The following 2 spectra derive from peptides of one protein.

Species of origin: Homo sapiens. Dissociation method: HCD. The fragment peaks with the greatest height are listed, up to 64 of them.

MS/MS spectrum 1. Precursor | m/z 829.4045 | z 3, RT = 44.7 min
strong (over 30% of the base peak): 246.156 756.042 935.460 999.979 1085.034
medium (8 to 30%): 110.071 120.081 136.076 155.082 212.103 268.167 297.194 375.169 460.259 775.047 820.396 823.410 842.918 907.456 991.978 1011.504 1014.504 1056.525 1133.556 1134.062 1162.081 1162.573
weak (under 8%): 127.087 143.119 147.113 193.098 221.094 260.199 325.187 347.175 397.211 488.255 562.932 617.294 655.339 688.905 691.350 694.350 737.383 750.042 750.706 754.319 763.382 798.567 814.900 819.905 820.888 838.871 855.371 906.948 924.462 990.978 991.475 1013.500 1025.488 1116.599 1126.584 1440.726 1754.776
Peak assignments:
120.081: Imm-F
127.087: GP-CO internal
136.076: Imm-Y
155.082: GP internal
193.098: a2
212.103: GPG internal
221.094: b2
246.156: y2
268.167: PGI internal
325.187: GPGI internal
375.169: b4
397.211: PGIE internal
460.259: y4
488.255: b5
617.294: b6
691.350: y12²⁺
694.350: y6
756.042: y21³⁺
775.047: y22³⁺
823.410: y7
842.918: y15²⁺
906.948: y16²⁺
907.456: y16²⁺ iso1
935.460: y17²⁺
990.978: y18-H2O²⁺
991.475: y18-NH3²⁺
991.978: y18-NH3²⁺ iso1
999.979: y18²⁺
1025.488: y9
1056.525: y19²⁺
1085.034: y20²⁺
1133.556: y21²⁺
1134.062: y21²⁺ iso1
1162.081: y22²⁺
1162.573: y22²⁺ iso1
Best match: YGPGIEGQGVFREATTEFSVDAR
Confidence: secure, 99%

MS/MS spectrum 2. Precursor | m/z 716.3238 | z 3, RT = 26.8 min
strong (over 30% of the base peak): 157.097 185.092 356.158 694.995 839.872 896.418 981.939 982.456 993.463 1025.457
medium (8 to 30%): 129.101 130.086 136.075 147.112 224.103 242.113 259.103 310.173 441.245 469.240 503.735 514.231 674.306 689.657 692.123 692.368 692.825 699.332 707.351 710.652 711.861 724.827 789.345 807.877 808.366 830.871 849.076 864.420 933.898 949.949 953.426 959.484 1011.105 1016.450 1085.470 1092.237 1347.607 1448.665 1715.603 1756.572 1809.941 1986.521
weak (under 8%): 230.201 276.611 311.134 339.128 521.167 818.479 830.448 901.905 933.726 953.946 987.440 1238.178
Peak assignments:
129.101: y1-H2O
130.086: y1-NH3
136.075: Imm-Y
147.112: y1
157.097: a2
185.092: b2
224.103: b3-H2O
242.113: b3
259.103: SGN internal
310.173: y2
339.128: b4-NH3
356.158: b4
441.245: a5
469.240: b5
514.231: y4
674.306: y11²⁺
692.825: y12-CH4SO²⁺
694.995: precursor-CH4SO³⁺
699.332: b7
710.652: precursor-NH3³⁺
724.827: y12²⁺
789.345: y13²⁺
807.877: y14-CH4SO²⁺
808.366: b15-H2O²⁺
830.871: y14-H2O²⁺
839.872: y14²⁺
864.420: y15-CH4SO²⁺
896.418: y15²⁺
949.949: y17-CH4SO²⁺
953.426: y16²⁺
981.939: y17²⁺
993.463: y18-CH4SO²⁺
1016.450: y18-H2O²⁺
1025.457: y18²⁺
1085.470: y9
1347.607: y11
1448.665: y12
Best match: PSGNLTETYVQDRGDGM[+15.9949]YK
Confidence: secure, 99%

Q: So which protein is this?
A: Filamin-A (FLNA, P21333).